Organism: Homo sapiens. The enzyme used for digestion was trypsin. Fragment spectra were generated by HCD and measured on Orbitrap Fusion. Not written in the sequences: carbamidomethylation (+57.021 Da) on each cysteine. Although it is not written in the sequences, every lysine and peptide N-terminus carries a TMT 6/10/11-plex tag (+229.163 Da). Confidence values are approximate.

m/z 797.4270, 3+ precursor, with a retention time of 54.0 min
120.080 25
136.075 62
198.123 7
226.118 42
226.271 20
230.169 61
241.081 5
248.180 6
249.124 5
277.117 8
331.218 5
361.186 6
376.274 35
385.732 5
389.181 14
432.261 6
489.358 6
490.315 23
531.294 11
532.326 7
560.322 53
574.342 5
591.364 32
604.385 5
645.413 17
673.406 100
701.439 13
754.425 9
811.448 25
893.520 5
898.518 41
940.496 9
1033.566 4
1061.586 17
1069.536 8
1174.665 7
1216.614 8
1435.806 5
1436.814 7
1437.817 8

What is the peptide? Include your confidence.
TTQIPQYLFEEGYTNK (confident)

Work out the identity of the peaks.
- y1, 376.274
- y2, 490.315
- y3, 591.364
- y4, 754.425
- y5, 811.448
- y6, 940.496
- y7, 1069.536
- y8, 1216.614
- b1, 331.218
- b2, 432.261
- b3, 560.322
- b4, 673.406
- b6, 898.518
- b7, 1061.586
- b8, 1174.665
- y3-NH3, 574.342
- a3, 532.326
- a4, 645.413
- int PQ-CO, 198.123
- int PQ, 226.118
- int FE-CO, 249.124
- int FE, 277.117
- int PQY, 389.181
- imm(F), 120.080
- imm(Y), 136.075
- whole tag, 230.169

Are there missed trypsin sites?
None present.

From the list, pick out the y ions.
y1, y2, y3, y4, y5, y6, y7 and y8.

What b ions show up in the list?
b1, b2, b3, b4, b6, b7 and b8.